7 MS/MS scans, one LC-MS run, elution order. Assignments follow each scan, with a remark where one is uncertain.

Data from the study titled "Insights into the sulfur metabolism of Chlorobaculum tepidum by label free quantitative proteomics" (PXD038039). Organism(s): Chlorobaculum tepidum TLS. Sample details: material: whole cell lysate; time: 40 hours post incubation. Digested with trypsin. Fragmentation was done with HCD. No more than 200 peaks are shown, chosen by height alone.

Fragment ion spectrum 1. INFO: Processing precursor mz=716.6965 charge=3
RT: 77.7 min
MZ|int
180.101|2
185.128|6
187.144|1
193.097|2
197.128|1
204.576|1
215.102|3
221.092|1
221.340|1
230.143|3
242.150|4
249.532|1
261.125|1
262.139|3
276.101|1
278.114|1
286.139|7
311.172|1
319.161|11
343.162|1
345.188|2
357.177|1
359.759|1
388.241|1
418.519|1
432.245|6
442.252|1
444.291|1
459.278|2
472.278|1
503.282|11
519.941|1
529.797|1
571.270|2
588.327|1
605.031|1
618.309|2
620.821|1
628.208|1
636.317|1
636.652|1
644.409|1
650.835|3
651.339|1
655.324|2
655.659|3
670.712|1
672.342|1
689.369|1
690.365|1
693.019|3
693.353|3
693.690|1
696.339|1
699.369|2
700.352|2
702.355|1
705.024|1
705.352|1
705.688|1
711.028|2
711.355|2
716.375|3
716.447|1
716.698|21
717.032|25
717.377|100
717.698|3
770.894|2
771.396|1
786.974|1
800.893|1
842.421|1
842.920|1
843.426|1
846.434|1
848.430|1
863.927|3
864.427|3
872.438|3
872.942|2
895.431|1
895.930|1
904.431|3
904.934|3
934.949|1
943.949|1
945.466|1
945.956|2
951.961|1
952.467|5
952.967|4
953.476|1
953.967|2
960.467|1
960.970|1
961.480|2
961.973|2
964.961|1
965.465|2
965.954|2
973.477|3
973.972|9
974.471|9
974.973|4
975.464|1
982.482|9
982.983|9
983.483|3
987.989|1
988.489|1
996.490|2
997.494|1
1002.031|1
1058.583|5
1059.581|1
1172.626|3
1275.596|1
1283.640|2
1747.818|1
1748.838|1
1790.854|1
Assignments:
- y3, 388.241
- y4, 459.278
- y4^2+, 230.143
- y6, 689.369
- y6^2+, 345.188
- y12^2+, 650.835
- y16^2+, 872.438
- y17^3+, 636.317
- y18^2+, 982.482
- y18^3+, 655.324
- y19^3+, 693.019
- b2, 185.128
- b3, 242.150
- b8, 848.430
- y4-NH3, 442.252
- y6-NH3, 672.342
- y12-NH3, 1283.640
- y14-NH3^2+, 770.894
- y16-NH3^2+, 863.927
- y18-H2O^2+, 973.477
- y18-NH3^2+, 973.972
- precursor-NH3^3+, 711.028
- precursor^3+, 716.698
- internal-GYG, 278.114
- y17^3+ 13C, 636.652
- y12^2+ 13C, 651.339
- y18^3+ 13C, 655.659
- y19^3+ 13C, 693.353
- y19^3+ 13C2, 693.690
- precursor^3+ 13C, 717.032
- y14-NH3^2+ 13C, 771.396
- y16-NH3^2+ 13C, 864.427
- y16^2+ 13C, 872.942
- y18-NH3^2+ 13C, 974.471
- y18-NH3^2+ 13C2, 974.973
- y18^2+ 13C, 982.983
- y18^2+ 13C2, 983.483
Candidate: AIGYGETRPVATNETEAGRR
ID confidence: fairly confident, 90%
Cleavages seen: 8 of 19; From protein: OmpA family protein (CT1353, Q8KCR0); Residues whose order the peaks leave open: G5-R8, P9-E14, T15-E16, G18-R20

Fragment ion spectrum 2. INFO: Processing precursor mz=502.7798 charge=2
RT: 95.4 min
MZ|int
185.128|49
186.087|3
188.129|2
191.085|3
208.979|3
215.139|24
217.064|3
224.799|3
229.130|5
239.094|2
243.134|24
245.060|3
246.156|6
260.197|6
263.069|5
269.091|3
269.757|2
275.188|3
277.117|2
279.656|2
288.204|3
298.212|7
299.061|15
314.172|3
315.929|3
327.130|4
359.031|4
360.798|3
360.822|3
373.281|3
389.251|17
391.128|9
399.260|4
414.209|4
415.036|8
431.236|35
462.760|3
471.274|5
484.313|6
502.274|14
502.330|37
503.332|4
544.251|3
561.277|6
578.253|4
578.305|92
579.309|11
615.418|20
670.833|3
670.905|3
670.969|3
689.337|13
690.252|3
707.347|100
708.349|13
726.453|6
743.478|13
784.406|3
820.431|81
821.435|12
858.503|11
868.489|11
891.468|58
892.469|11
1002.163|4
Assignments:
- y2, 246.156
- y4, 431.236
- y5, 578.305
- y6, 707.347
- y7, 820.431
- y8, 891.468
- b2, 185.128
- b3, 298.212
- y2-NH3, 229.130
- y4-NH3, 414.209
- y5-NH3, 561.277
- y6-H2O, 689.337
- internal-GQ, 186.087
- internal-IE-CO, 215.139
- internal-IE, 243.134
- internal-EF, 277.117
- internal-AIE, 314.172
- y5 13C, 579.309
- y6 13C, 708.349
- y7 13C, 821.435
- y8 13C, 892.469
Candidate: IAIEFGQAR
ID confidence: confident, 99%
Cleavages seen: 6 of 8; From protein: Polysulfide reductase, subunit A, putative (CT0496, Q8KF36); Residues whose order the peaks leave open: G6-Q7, A8-R9

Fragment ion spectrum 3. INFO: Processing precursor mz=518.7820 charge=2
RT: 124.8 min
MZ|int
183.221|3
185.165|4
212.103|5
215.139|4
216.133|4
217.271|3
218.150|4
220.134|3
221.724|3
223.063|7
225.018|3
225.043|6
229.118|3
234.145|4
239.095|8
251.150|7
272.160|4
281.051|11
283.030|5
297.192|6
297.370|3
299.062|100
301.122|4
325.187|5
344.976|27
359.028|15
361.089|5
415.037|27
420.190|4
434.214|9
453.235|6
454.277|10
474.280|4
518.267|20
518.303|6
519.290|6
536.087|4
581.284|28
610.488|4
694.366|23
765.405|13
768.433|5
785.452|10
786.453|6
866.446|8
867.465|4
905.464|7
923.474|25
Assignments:
- y3, 434.214
- y4, 581.284
- y5, 694.366
- y6, 765.405
- y7, 866.446
- y8, 923.474
- b3, 272.160
- y8-H2O, 905.464
- y8-H2O^2+, 453.235
- b4-H2O, 325.187
Candidate: IGTAIFGW[Oxidation]R
ID confidence: leaning, 70%

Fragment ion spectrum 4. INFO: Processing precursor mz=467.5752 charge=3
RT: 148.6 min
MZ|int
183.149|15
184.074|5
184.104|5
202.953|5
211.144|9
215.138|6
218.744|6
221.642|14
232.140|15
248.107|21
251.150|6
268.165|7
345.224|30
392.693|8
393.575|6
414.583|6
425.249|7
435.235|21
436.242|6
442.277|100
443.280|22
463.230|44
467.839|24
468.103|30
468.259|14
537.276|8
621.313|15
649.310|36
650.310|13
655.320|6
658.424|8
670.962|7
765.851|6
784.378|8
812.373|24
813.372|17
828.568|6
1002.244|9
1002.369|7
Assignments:
- y2, 232.140
- y3, 345.224
- y4, 442.277
- y4^2+, 221.642
- b4, 463.230
- b5, 649.310
- b6, 812.373
- y4-NH3, 425.249
- a4, 435.235
- a5, 621.313
- a6, 784.378
- internal-PL-CO, 183.149
- internal-PL, 211.144
- internal-TL, 215.138
- internal-LH, 251.150
- internal-PLG, 268.165
- a4 13C, 436.242
- y4 13C, 443.280
- b5 13C, 650.310
- b6 13C, 813.372
Candidate: [Glu->pyro-Glu]-ETLHWYFPLGR
ID confidence: leaning, 70%

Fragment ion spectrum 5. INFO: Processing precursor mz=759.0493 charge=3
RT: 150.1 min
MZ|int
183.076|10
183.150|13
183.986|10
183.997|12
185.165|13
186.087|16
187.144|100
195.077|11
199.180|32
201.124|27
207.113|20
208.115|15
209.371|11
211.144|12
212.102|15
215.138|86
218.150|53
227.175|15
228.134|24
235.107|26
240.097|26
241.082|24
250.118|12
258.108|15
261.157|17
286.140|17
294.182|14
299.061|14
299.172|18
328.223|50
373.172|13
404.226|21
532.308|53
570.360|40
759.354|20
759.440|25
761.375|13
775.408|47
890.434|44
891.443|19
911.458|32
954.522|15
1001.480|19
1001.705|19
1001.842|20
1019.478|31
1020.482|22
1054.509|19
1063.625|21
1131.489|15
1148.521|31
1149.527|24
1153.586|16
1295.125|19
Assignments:
- y2, 218.150
- y5, 532.308
- y7, 775.408
- y8, 890.434
- y9, 1019.478
- y10, 1148.521
- b2, 215.138
- b3, 328.223
- y2-NH3, 201.124
- y10-NH3, 1131.489
- a2, 187.144
- internal-NA, 186.087
- internal-LL-CO, 199.180
- internal-LL, 227.175
- internal-LN, 228.134
- internal-QE-H2O, 240.097
- internal-QE, 258.108
- internal-AVD, 286.140
- internal-LNA, 299.172
- internal-AVDS, 373.172
- y8 13C, 891.443
- y9 13C, 1020.482
- y10 13C, 1149.527
Candidate: TLLLNAVDSAQEEDGWSNLAK at M+1
ID confidence: fairly confident, 90%
Cleavages seen: 8 of 20; From protein: HTH OST-type domain-containing protein (CT0467, Q8KF64); Residues whose order the peaks leave open: T1-L2, L4-Q11, G15-W16, S17-L19, A20-K21

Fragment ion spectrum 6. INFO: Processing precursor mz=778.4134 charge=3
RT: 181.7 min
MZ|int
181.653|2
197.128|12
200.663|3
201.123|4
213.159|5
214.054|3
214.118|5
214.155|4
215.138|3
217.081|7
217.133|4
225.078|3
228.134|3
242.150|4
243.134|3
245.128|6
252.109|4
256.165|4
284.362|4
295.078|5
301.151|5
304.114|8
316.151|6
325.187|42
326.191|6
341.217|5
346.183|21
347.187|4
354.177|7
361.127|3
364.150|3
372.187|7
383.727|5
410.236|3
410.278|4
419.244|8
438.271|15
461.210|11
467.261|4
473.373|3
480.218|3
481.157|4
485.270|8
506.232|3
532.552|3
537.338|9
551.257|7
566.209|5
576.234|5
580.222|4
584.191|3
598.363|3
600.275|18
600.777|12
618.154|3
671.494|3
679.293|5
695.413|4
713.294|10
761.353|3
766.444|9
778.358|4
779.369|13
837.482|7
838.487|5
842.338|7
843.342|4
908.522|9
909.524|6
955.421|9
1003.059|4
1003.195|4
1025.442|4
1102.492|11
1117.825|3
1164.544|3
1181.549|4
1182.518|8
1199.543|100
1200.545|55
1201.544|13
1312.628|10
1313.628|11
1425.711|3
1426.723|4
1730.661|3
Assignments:
- y3, 346.183
- y4, 461.210
- y5, 576.234
- y6, 713.294
- y7, 842.338
- y8, 955.421
- y9, 1102.492
- y10, 1199.543
- y10^2+, 600.275
- y11, 1312.628
- y12, 1425.711
- b2, 197.128
- b3, 325.187
- b4, 438.271
- b5, 537.338
- b7, 695.413
- b8, 766.444
- b9, 837.482
- b10, 908.522
- y10-NH3, 1182.518
- a4, 410.278
- internal-IV, 213.159
- internal-AAA, 214.118
- internal-QI-CO, 214.155
- internal-LE-CO, 215.138
- internal-PF-CO, 217.133
- internal-VQ, 228.134
- internal-QI, 242.150
- internal-LE, 243.134
- internal-PF, 245.128
- internal-AAL, 256.165
- internal-SAAA, 301.151
- internal-VQI, 341.217
- b3 13C, 326.191
- y3 13C, 347.187
- y10^2+ 13C, 600.777
- b9 13C, 838.487
- y7 13C, 843.342
- b10 13C, 909.524
- y10 13C, 1200.545
- y10 13C2, 1201.544
- y11 13C, 1313.628
- y12 13C, 1426.723
Candidate: PVQIVSAAAALIPFLEHDDGNR
ID confidence: confident, 99%
Cleavages seen: 17 of 21; From protein: DNA-directed RNA polymerase subunit beta (rpoB, Q8KG15); Residues whose order the peaks leave open: P1-V2, S6-A7, G20-R22

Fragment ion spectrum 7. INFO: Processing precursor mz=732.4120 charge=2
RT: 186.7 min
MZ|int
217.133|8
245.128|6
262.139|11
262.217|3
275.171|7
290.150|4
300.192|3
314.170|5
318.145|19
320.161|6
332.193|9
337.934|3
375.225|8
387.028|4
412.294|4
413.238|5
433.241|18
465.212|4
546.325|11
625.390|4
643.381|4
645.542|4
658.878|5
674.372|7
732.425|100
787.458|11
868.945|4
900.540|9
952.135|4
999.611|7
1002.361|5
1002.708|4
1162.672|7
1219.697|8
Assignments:
- y2, 262.139
- y3, 375.225
- y6, 674.372
- y7, 787.458
- y8, 900.540
- y9, 999.611
- y10, 1162.672
- y11, 1219.697
- y12^2+, 658.878
- b2, 245.128
- b4, 465.212
- a2, 217.133
- internal-IEA, 314.170
- internal-PGY, 318.145
- internal-GYV, 320.161
- internal-IEAV, 413.238
- internal-PGYVLI, 643.381
Candidate: FPGYVLIEAVLDK
ID confidence: confident, 99%
Cleavages seen: 9 of 12; From protein: Transcription termination/antitermination protein NusG (nusG, Q8KG20); Residues whose order the peaks leave open: E8-V10, D12-K13